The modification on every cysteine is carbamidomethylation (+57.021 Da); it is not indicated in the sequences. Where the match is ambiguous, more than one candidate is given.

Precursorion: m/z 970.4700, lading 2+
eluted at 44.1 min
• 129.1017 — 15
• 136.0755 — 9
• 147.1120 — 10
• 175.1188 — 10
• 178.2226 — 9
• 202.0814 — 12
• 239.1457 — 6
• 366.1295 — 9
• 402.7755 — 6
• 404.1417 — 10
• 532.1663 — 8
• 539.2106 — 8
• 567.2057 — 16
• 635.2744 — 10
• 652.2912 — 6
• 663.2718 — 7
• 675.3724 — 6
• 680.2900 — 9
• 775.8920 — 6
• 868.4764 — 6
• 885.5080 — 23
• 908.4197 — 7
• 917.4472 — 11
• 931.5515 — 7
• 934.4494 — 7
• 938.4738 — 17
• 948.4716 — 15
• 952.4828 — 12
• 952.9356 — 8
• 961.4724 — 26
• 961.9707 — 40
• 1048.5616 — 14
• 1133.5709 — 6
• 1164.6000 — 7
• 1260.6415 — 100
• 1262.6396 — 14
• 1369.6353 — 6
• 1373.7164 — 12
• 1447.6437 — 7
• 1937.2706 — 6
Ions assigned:
mz,ion
129.1017,y1-H2O
136.0755,Y immonium
147.1120,y1
202.0814,b2
366.1295,int. SDY
404.1417,b4
539.2106,a5
567.2057,b5
652.2912,a6
663.2718,b6-NH3
675.3724,y6
680.2900,b6
868.4764,y8-NH3
885.5080,y8
961.4724,prec-H2O^2
961.9707,prec-NH3^2
1048.5616,y9
1260.6415,y11
1373.7164,y12
Proposed peptides:
  SNSDYLPDYPLNSDLVK, probability 99%
Modified residues: none; Calculated mass: 1938.9211 Da; Share of listed intensity explained: 65%; Observed mass: 1938.925 Da; Residues whose order the peaks leave open: S1-N2, S3-D4, P7-D8, P10-L11, N12-V16

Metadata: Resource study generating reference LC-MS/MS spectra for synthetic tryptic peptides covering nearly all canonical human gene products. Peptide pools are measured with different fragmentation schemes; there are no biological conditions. The sample: run type: standard. Spectra were acquired by HCD fragmentation. Source: synthetic peptides.